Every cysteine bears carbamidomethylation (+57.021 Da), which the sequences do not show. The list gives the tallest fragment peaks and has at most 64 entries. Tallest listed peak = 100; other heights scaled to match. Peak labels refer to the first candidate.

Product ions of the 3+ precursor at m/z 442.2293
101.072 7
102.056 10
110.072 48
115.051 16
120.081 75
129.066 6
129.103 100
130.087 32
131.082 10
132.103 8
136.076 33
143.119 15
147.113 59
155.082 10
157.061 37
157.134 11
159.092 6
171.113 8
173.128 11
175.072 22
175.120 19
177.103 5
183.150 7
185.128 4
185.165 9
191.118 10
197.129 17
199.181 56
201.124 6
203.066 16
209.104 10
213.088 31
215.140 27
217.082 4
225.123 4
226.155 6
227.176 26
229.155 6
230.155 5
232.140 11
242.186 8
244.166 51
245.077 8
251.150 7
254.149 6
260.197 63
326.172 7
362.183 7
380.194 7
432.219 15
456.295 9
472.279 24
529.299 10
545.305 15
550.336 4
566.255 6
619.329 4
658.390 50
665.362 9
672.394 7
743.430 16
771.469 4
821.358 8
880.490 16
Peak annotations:
| m/z | ion |
|---|---|
| 102.056 | imm. E |
| 110.072 | imm. H |
| 129.103 | y1-H2O |
| 130.087 | y1-NH3 |
| 147.113 | y1 |
| 175.072 | a2 |
| 203.066 | b2 |
| 242.186 | y2-H2O |
| 260.197 | y2 |
| 326.172 | int. LPD |
| 362.183 | int. EIH-H2O |
| 380.194 | int. EIH |
| 472.279 | y4 |
| 619.329 | y11^2 |
| 672.394 | y6 |
| 743.430 | y7 |
| 880.490 | y8 |
Possible sequences:
1. SDEIHASLPDLK: almost certain
Formula: C57H93N15O21; Calculated monoisotopic mass: 1323.6670 Da; Backbone bonds with an ion: 8 of 11; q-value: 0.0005; Protein match: MICOS complex subunit Mic27 (Apool, Q78IK4); Residues: 204-215; Observed mass: 1323.666 Da; Order not fixed by the main ion series: E3-I4, S7-L8, P9-D10

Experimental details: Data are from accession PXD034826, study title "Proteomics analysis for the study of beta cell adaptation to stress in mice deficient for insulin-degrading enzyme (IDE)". This sample is of Mus musculus origin. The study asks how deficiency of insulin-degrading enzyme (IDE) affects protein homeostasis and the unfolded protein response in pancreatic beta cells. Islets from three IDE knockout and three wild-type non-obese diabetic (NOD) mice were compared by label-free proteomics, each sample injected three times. Sample conditions: strain: NOD; material: pancreatic islets. The peptides come from proteins digested with trypsin. Measurements were performed with timsTOF as the instrument. Fragment peaks have been charge-reduced to 1+ wherever their charge could be determined.